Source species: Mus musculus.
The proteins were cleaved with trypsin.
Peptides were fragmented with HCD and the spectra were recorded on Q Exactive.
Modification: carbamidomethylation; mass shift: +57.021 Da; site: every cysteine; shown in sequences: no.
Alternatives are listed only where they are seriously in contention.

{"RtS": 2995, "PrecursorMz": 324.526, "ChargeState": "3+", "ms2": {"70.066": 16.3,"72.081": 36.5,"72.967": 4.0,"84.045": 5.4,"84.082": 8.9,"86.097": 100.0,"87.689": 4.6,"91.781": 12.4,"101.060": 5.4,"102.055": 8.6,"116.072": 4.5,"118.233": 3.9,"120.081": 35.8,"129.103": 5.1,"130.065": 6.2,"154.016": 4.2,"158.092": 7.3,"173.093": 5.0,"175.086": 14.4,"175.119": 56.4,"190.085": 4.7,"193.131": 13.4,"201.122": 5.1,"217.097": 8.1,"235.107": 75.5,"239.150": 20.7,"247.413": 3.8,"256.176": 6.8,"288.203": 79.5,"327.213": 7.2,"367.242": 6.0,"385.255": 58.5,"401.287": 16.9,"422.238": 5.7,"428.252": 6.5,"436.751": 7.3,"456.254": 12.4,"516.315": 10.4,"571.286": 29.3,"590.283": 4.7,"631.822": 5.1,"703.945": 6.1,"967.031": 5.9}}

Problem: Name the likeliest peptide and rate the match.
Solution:
* VRAEDLLR - 99%

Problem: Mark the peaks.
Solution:
immonium V 72.08
immonium E-18 84.05
immonium L/I 86.10
immonium E 102.06
b2-17^2 120.08
y1-17 158.09
y1 175.12
b2-17 239.15
b2 256.18
y2 288.20
b3 327.21
y3 401.29
y7^2 436.75
b4 456.25
y4 516.32
b5 571.29

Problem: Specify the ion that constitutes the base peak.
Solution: It is immonium L/I at m/z 86.097: the immonium ion of leucine or isoleucine.

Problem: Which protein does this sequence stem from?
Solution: Myosin-binding protein C, slow-type (Mybpc1, A0A571BEN1), residues 68 to 75.